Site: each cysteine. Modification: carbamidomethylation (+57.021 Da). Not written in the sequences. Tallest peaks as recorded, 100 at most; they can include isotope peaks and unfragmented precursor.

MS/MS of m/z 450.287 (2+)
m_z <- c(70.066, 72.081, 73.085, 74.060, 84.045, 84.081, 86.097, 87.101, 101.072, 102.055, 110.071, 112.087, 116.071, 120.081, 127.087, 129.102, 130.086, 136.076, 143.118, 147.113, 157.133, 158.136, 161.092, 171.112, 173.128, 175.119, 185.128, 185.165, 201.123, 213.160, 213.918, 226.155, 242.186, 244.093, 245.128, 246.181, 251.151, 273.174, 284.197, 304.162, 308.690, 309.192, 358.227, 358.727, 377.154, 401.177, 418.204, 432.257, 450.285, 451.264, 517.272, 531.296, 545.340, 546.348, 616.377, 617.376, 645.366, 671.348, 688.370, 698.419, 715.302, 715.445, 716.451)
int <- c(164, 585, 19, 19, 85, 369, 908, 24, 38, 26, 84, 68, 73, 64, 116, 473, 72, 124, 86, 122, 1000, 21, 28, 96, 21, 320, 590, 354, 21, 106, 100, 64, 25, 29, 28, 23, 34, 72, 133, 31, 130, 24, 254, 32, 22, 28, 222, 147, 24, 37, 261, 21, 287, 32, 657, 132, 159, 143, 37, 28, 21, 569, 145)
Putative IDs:
1) AIVALKER (confidence 99%)
PTMs: none
Formula: C40H74N12O11
Share of listed intensity explained: 74%
Cleavages seen: 6 of 7
Residues whose order the peaks leave open: A1-I2
Matched peaks: imm V 72.08 | imm V isotope 73.09 | imm E-H2O 84.05 | imm K-NH3 84.08 | imm L/I 86.10 | imm L/I isotope 87.10 | imm E 102.06 | imm R-NH3 112.09 | int. VA-CO 143.12 | a2 157.13 | a2 isotope 158.14 | int. VA 171.11 | y1 175.12 | b2 185.13 | int. IV-CO 185.17 | int. IV 213.16 | int. LK 242.19 | y4++ 273.17 | b3 284.20 | y2 304.16 | y5++ 308.69 | y5++ isotope 309.19 | y6++ 358.23 | y6++ isotope 358.73 | y3 432.26 | p++ 450.29 | y4 545.34 | y4 isotope 546.35 | y5 616.38 | y5 isotope 617.38 | y6-NH3 698.42 | y6 715.45 | y6 isotope 716.45

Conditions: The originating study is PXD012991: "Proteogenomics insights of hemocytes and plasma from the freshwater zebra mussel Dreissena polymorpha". The sample was obtained from Dreissena polymorpha. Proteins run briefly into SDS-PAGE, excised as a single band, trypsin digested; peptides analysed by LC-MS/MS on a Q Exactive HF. Digested with trypsin.